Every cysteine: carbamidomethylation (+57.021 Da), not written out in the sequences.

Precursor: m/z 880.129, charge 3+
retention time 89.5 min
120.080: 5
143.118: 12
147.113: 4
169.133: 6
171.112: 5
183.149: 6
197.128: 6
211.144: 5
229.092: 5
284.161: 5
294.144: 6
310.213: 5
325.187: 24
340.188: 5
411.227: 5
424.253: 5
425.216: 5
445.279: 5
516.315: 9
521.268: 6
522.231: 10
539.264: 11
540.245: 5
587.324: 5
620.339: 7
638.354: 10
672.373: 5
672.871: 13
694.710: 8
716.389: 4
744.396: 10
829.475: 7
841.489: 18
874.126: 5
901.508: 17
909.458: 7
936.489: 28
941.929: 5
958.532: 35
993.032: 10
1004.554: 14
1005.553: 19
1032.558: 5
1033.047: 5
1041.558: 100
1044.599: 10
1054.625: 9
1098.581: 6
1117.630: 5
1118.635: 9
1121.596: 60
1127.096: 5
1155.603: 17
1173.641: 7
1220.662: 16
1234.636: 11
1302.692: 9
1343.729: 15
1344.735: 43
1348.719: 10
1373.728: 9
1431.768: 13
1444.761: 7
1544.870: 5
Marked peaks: 1041.558 is y20 2+, 936.489 is y18 2+, 325.187 is int(NPL), 1155.603 is y23 2+, 143.118 is a2, 1234.636 is y25 2+, 539.264 is b7-H2O, 638.354 is int(PLLGEQ), 1044.599 is y10, 993.032 is y19 2+, 1373.728 is y13, 1302.692 is y12, 516.315 is y5, 1444.761 is y14, 829.475 is y8, 1173.641 is y11, 1098.581 is y21 2+, 1127.096 is y22 2+, 540.245 is b7-NH3, 171.112 is b2, 229.092 is int(GGN), 1033.047 is y20-NH3 2+, 1032.558 is y20-H2O 2+, 587.324 is y11 2+, 445.279 is y4, 874.126 is precursor-H2O 3+, 425.216 is b6-H2O, 147.113 is y1
Proposed peptide: GLGTGGNPLLGEQAAEESKEAIANALK (very strong)
Molecular formula: C112H188N32O41
Explained intensity: 45%
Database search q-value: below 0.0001
Measured neutral mass: 2637.365 Da
Order not fixed by the main ion series: G1-L2, G3-T4, L10-Q13, S18-K19, E20-I22, N24-L26
Likely co-fragmented peptide: LTISPEIYPNLGTAIR (2+, m/z 879.50): 841.489 is y8, 1004.554 is y9, 1117.630 is y10, 1343.729 is y12

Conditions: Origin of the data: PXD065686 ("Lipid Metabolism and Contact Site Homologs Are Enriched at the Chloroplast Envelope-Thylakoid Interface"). The biological source of the sample is Lathyrus oleraceus. Conditions of this sample: material: chloroplast membrane fraction; extract: sucrose gradient membrane fraction, in-gel tryptic digest. Peptides were generated by digestion with trypsin. Measured on Orbitrap Eclipse.